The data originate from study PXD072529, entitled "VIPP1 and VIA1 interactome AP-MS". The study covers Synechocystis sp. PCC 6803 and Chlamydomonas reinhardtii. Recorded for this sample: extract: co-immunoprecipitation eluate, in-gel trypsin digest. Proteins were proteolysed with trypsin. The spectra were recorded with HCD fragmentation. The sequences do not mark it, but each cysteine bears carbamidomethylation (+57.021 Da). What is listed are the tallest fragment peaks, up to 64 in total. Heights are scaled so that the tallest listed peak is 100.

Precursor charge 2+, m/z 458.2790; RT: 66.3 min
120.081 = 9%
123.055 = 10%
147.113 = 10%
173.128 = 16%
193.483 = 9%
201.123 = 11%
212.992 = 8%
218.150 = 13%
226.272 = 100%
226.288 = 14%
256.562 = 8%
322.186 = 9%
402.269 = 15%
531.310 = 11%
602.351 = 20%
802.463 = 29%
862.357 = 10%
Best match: ISLAEIAAK
ID confidence: 99%
Mods: none; Chemical formula: C41H74N10O13; Theoretical neutral mass: 914.5437 Da; Error: -0.3 ppm; Intensity explained: 41%; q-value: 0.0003; Protein match: Uncharacterized protein (CHLRE_06g275650v5, A8HVA6); Neutral mass: 914.543 Da
Assigned peaks:
120.081 = 9% ?
123.055 = 10% ?
147.113 = 10% y(1)
173.128 = 16% a(2)
193.483 = 9% ?
201.123 = 11% b(2)
212.992 = 8% ?
218.150 = 13% y(2)
226.272 = 100% ?
226.288 = 14% ?
256.562 = 8% ?
322.186 = 9% ?
402.269 = 15% y(4)
531.310 = 11% y(5)
602.351 = 20% y(6)
802.463 = 29% y(8)
862.357 = 10% ?